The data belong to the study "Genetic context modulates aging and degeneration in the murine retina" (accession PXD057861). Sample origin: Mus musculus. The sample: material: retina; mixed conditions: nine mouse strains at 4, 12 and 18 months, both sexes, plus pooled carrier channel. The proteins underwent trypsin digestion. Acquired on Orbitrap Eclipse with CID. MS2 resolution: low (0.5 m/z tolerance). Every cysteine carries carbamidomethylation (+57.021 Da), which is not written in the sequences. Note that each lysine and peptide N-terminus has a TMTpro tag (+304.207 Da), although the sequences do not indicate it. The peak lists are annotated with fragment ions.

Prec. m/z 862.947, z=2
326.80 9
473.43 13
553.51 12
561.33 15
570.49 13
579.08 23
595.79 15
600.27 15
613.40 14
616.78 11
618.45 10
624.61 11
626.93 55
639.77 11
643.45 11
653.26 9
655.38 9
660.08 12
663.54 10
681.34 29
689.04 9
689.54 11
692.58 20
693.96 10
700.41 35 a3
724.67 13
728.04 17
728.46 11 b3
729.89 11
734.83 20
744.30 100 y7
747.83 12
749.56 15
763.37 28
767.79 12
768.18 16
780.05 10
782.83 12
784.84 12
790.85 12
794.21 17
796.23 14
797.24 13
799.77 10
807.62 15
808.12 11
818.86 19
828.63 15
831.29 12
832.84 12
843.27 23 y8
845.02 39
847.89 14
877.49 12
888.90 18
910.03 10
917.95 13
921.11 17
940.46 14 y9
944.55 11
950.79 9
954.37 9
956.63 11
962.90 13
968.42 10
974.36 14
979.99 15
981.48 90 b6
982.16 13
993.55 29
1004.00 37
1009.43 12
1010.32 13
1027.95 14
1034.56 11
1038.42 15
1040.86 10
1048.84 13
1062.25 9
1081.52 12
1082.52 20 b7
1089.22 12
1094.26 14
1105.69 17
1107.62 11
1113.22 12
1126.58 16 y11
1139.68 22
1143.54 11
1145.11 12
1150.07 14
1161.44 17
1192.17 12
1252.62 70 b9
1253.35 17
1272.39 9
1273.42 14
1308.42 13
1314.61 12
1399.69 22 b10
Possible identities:
#1 FFEGPVTGIFSGY 0.99
Bond coverage: 8 of 12 | Observed mass: 1723.879 Da | Cleavage: one end was not made by the enzyme | Residues the ladder does not order: F1-F2, G8-I9, S11-Y13